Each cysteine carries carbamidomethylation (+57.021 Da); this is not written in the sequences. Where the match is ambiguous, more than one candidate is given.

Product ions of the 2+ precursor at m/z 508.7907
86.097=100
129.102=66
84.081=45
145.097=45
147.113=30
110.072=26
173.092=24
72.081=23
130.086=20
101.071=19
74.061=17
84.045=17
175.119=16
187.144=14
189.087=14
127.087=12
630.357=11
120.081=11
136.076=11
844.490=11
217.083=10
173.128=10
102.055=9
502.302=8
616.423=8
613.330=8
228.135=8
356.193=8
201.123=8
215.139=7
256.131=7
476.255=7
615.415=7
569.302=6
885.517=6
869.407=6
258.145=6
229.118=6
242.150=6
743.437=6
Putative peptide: TATLQNLQK, 0.99
Modified residues: none; Explained intensity: 71%; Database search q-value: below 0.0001
What each peak is:
- 147.113: y1
- 502.302: y4
- 630.357: y5
- 743.437: y6
- 844.490: y7
- 173.092: b2
- 129.102: y1-H2O
- 130.086: y1-NH3
- 258.145: y2-NH3
- 613.330: y5-NH3
- 256.131: b3-H2O
- 74.061: a1
- 145.097: a2
- 187.144: internal TL-CO
- 215.139: internal TL
- 228.135: internal NL
- 242.150: internal LQ
- 356.193: internal LQN
- 84.045: imm. Q-NH3
- 84.081: imm. K-NH3
- 86.097: imm. L/I
- 101.071: imm. Q

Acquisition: The analysed material came from Dreissena polymorpha. The enzyme used for digestion was trypsin. Data acquired on Q Exactive.